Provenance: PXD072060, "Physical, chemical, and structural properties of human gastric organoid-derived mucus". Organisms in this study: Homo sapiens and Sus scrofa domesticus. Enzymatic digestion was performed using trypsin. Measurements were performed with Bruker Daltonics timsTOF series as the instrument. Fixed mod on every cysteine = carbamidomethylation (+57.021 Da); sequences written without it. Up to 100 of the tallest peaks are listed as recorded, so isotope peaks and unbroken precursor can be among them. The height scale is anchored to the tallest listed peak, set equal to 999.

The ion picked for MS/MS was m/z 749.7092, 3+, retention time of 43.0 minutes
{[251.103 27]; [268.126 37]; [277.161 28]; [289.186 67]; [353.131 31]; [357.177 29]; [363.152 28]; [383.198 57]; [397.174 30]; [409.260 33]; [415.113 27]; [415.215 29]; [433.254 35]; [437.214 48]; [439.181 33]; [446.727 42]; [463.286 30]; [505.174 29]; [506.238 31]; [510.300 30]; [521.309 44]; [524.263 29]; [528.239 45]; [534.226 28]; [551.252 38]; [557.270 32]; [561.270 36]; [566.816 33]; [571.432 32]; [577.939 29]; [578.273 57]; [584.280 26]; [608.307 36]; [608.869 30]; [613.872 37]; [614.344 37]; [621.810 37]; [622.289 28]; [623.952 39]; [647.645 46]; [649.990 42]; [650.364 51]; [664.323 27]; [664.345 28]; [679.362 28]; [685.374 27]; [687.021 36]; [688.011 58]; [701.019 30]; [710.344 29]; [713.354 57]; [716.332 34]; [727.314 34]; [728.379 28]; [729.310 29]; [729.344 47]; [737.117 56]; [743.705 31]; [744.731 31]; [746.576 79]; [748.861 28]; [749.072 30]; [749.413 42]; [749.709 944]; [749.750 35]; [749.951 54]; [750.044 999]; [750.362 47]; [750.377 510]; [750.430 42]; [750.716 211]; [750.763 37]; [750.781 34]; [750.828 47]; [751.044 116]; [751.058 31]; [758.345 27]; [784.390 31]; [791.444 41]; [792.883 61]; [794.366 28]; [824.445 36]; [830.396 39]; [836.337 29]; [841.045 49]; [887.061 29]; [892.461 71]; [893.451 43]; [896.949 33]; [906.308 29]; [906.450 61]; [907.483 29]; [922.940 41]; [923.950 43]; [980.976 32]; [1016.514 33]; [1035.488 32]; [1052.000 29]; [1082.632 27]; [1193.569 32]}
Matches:
* LGEHNIEVLEGNEQFINAAK + a sodium ion in place of a proton (+21.982 Da) (site open) (prob. 0.35)
Fragment matches: [(289.186, "y3 +AAK"), (791.444, "y7"), (557.270, "y10 2+ +GNE[Cation:Na]"), (649.990, "y17 3+"), (437.214, "b4"), (551.252, "b5 +N"), (664.345, "b6 +I"), (892.461, "b8 +EV"), (446.727, "b8 2+"), (792.883, "b14 2+"), (922.940, "b16 2+ +FI"), (896.949, "y16-H2O 2+"), (534.226, "b5-NH3"), (743.705, "precursor-H2O 3+"), (749.709, "precursor 3+"), (750.044, "precursor 3+ 13C"), (750.377, "precursor 3+ 13C2"), (750.716, "precursor 3+ 13C3")]